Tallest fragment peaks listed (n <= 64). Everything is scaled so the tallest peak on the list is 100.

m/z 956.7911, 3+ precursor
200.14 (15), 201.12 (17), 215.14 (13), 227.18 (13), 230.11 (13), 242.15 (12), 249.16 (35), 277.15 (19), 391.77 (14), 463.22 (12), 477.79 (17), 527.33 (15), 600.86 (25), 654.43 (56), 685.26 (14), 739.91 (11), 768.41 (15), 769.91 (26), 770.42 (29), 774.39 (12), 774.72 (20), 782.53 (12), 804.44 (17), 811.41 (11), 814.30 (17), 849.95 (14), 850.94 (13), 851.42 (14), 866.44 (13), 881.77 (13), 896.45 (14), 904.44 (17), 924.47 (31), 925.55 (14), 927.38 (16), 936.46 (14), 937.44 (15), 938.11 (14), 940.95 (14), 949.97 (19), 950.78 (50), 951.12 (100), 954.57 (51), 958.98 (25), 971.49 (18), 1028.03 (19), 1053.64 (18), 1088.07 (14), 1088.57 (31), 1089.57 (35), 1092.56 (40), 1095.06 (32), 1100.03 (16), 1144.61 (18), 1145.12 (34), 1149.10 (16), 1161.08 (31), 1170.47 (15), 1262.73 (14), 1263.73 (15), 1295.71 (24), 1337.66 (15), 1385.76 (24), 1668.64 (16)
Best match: (ac)-DDFQHELNEYGYDFVGDKPVVLAR [35%]; else other [65%]
Neutral mass: 2867.351 Da
Identified fragments: prec-NH3+++ at 951.12; y6 at 654.43; y9 at 954.57; prec-H2O+++ at 950.78; y19++ at 1092.56; y20++ at 1161.08; y11++ at 600.86; y18++ at 1028.03; y10 at 1053.64; y17++ at 971.49; b6 at 814.30; y23+++ at 904.44; y9++ at 477.79; b7 at 927.38; b13 at 1668.64; b9 at 1170.47; y14++ at 768.41; y10++ at 527.33; y7++ at 391.77; b5 at 685.26; y15++ at 849.95; y7 at 782.53; y13++ at 739.91

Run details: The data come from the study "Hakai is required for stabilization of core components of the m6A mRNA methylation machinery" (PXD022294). In terms of species, the sample is from Drosophila melanogaster. Sample details: strain: S2R+; material: cells; silac mix: Hakai knockdown (heavy) vs lacZ control knockdown (light), forward. Peptides were produced with trypsin as the protease. Fragmentation was carried out by HCD, with Q Exactive Plus as the instrument.